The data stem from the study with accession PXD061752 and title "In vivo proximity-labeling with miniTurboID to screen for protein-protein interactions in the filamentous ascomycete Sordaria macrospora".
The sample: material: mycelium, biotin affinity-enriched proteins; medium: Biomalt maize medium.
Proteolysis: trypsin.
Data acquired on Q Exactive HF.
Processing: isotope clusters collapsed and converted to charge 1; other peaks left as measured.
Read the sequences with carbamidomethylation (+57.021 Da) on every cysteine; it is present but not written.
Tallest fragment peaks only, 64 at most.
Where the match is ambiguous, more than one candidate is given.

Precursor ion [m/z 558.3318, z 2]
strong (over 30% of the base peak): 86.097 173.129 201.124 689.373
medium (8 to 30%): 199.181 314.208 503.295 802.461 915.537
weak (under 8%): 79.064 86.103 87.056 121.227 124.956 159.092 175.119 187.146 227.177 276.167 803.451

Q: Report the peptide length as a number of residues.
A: 9 residues long.

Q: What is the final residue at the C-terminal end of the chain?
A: Arginine, R.

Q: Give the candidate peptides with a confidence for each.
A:
#1 SLIIWNLTR: 0.99

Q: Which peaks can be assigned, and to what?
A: 86.097 -> L/I immonium; 87.056 -> N immonium; 159.092 -> W immonium; 173.129 -> a2; 175.119 -> y1; 199.181 -> int. LI-CO; 201.124 -> b2; 227.177 -> int. LI; 276.167 -> y2; 314.208 -> b3; 503.295 -> y4; 689.373 -> y5; 802.461 -> y6; 915.537 -> y7

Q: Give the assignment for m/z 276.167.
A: The signal at m/z 276.167 corresponds to y2, namely the last 2 residues (TR), charge 1+.

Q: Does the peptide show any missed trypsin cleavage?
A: Missed cleavages: none.

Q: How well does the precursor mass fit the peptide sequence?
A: Taking 558.3322 as the calculated m/z, the error equals -0.7 ppm.

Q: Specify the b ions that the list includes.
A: b2 and b3.